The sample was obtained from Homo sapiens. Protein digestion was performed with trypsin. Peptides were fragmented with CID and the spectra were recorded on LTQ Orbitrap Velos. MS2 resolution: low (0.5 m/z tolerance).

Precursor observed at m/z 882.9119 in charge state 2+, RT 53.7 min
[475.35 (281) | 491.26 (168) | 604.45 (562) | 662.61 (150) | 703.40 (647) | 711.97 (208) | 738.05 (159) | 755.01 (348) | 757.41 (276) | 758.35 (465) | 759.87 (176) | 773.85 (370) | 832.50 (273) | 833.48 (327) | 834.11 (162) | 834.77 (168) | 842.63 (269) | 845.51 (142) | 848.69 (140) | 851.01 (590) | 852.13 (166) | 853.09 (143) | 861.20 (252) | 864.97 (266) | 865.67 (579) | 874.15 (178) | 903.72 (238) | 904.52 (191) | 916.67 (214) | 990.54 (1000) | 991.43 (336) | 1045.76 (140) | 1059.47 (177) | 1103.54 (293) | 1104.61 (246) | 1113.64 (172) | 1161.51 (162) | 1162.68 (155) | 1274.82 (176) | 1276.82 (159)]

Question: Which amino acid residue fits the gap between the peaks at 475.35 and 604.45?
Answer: A difference of 129.10 is observed; it matches glutamate (E), residue mass 129.04.

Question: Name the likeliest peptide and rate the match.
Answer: AM(ox)GSQGNLSAEVEQATR (prob. 0.99)

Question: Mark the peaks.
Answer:
| m/z | ion |
|---|---|
| 475.35 | y(4) |
| 491.26 | b(5) |
| 604.45 | y(5) |
| 703.40 | y(6) |
| 757.41 | b(8)-H2O |
| 758.35 | b(8)-NH3 |
| 773.85 | y(15)^2 |
| 832.50 | y(7) |
| 845.51 | b(9)-NH3 |
| 874.15 | parent-H2O^2 |
| 990.54 | y(9) |
| 991.43 | y(9)+i |
| 1103.54 | y(10) |
| 1104.61 | y(10)+i |
| 1161.51 | b(12) |
| 1274.82 | y(12) |

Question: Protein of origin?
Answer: V-type proton ATPase subunit G 2 (ATP6V1G2, O95670), residues 62 to 78.

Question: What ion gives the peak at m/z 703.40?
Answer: Peak m/z 703.40 -> y(6): the last 6 residues (VEQATR), charge 1+.